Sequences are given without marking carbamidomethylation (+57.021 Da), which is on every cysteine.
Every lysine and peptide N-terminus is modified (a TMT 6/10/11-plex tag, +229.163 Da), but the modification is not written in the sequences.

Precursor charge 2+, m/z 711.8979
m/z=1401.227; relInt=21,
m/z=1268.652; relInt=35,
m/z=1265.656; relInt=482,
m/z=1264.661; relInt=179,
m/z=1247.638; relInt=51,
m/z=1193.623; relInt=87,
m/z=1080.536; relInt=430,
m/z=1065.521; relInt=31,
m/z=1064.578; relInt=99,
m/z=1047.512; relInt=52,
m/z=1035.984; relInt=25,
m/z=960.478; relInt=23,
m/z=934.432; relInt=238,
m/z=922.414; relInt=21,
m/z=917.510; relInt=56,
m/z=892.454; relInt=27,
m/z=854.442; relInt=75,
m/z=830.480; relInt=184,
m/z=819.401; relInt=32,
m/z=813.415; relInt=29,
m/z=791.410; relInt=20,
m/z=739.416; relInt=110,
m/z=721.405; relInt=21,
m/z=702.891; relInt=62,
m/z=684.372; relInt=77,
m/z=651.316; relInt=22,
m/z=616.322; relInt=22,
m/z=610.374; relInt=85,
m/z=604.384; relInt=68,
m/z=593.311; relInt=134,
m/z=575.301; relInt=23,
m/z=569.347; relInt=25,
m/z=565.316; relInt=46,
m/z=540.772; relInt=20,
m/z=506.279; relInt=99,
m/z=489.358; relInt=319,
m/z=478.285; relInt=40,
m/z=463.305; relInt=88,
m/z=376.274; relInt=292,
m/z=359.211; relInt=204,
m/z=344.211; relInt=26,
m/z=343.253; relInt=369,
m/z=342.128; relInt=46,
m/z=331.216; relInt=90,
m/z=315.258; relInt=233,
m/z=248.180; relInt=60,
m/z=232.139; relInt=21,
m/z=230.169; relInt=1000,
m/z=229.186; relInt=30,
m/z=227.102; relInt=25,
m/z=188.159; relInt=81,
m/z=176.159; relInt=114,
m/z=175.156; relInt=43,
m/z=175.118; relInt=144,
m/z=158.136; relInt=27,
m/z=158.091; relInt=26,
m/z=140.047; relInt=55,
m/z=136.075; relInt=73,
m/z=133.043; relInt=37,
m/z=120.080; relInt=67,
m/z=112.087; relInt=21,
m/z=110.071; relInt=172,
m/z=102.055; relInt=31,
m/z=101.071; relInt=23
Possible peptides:
1) EFSPQ(deam)DIK | 0.98
Mods: deamidation on Q5
Formula: C59[13C]8H105N11[15N]2O20
Precursor mass error: +0.3 ppm
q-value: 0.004
Organism: Nematostella vectensis
Neutral mass: 1421.781 Da
Peak identities: 230.17: whole tag, 489.36: y2, 376.27: y1, 934.43: b6, 359.21: b1, 830.48: y5, 593.31: b3, 1064.58: y7, 506.28: b2, 331.22: a1, 604.38: y3, 120.08: imm F, 702.89: p-18^2+, 917.51: y6, 1047.51: b7, 342.13: internal PQ(deam)D, 565.32: a3, 478.29: a2, 819.40: b5, 102.06: imm E, 575.30: b3-18, 791.41: a5

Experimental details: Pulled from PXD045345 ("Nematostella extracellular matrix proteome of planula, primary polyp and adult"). The sample is from Nematostella vectensis. Sample details: material: decellularized mesoglea (extracellular matrix). The proteins had been digested by trypsin. Acquisition was done on Q Exactive.